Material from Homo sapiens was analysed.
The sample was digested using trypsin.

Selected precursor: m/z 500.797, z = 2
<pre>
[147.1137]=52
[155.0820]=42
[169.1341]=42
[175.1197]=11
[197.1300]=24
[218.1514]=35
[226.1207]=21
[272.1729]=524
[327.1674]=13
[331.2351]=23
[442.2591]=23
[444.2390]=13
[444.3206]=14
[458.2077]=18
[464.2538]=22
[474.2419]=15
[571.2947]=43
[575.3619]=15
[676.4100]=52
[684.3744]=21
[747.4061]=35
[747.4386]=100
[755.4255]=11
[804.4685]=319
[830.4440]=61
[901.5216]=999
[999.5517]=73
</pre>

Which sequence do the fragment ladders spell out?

The precursor appears at m/z 500.797 with charge 2+; its neutral mass is 999.579 Da.

y series, reading in from the C-terminus, initial value water plus a proton (19.018):
y1 147.1137: +128.0959 = K
y2 218.1514: +71.0377 = A
y3 331.2351: +113.0837 = L/I
y4 444.3206: +113.0855 = L/I
y5 575.3619: +131.0413 = M
y6 676.4100: +101.0481 = T
y ion 804.4685: +128.0585 = tentatively Q, or A + G, order unknown
y ion 901.5216: +97.0531 = P
How far from the last y ion to MH+? 99.07 = V

Combined: VP[128.0585 Da]TMLLAK. These steps give only the mass of each gap. L stands for leucine or isoleucine, which have the same mass.

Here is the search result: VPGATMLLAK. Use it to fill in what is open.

- GA: calculated 128.059, observed 128.0585
Its calculated mass is 999.579 Da, and the precursor gives 999.579.

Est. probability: 99%
Fragment annotation: 147.11 (y1), 218.15 (y2), 331.24 (y3), 444.32 (y4), 575.36 (y5), 676.41 (y6), 804.47 (y8), 901.52 (y9), 197.13 (b2), 442.26 (y9-H2O++), 169.13 (a2), 155.08 (int PG), 226.12 (int PGA), 327.17 (int PGAT), 458.21 (int PGATM), 571.29 (int PGATML)